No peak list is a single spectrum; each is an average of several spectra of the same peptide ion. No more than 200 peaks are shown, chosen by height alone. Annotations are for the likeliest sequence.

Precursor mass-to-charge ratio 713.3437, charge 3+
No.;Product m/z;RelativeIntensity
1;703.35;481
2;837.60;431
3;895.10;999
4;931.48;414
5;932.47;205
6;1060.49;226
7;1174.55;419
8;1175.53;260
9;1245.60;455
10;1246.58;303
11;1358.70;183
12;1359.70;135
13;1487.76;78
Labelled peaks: y7 931.48, y8 1060.49, y9 1174.55, y10 1245.60, y11 1358.70, y12 1487.76, y13^2+ 837.60, y14^2+ 895.10, y7 M+1 932.47, y9 M+1 1175.53, y10 M+1 1246.58, y11 M+1 1359.70
Plausible peptides: {"YWDWELANETKPIWMR": 0.99}
Modified residues: none | Matched intensity: 90% | Bonds covered: 8 of 15 | Order not shown by the fragments: Y1-W2, T10-R16

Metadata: The sample material stems from Zea mays. Which fragmentation method? HCD. Fragment m/z values are accurate only to about 0.5.